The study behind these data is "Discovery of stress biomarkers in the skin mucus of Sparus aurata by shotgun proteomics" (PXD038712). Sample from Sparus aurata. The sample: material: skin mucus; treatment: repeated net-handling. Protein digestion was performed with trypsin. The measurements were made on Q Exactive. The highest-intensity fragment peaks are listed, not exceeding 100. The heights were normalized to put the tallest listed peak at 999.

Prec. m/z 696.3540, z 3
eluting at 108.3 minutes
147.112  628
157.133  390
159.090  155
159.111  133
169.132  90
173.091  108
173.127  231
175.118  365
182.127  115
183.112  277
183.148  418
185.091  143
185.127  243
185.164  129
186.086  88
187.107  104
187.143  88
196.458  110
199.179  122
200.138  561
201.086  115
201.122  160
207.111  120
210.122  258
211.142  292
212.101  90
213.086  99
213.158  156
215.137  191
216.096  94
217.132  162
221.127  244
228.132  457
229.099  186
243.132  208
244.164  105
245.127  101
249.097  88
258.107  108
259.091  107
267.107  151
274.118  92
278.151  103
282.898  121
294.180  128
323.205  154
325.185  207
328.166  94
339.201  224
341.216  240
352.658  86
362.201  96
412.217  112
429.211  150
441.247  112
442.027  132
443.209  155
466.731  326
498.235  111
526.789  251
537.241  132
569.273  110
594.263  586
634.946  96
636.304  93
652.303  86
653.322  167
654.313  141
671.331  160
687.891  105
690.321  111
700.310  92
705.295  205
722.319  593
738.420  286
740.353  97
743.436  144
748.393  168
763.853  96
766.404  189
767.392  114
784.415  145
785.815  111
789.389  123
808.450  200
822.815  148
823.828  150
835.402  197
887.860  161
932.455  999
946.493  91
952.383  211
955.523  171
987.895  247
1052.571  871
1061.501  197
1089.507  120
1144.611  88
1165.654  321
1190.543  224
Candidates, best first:
  PLNSASTLLEEPLQGTTC(cam)R [confident]
Modified residues: carbamidomethylation on C18
Error: +1.8 ppm
Share of listed intensity explained: 31%
Bond coverage: 13 of 18
From protein: Zinc finger CCCH-type containing 11A (zc3h11a, A0A671UBU3)
Order not fixed by the main ion series: P1-L2, A5-T7, T16-C18
Assignments:
ion	m/z
y1	175.118
y4	537.241
y5	594.263
y6	722.319
y7	835.402
y8	932.455
y8^2	466.731
y9	1061.501
y10	1190.543
b2	211.142
b3	325.185
b4	412.217
b7	671.331
b8	784.415
y6-NH3	705.295
y6-H2O^2	352.658
b7-H2O	653.322
b8-H2O	766.404
b8-NH3	767.392
a2	183.148
PLQ internal	339.201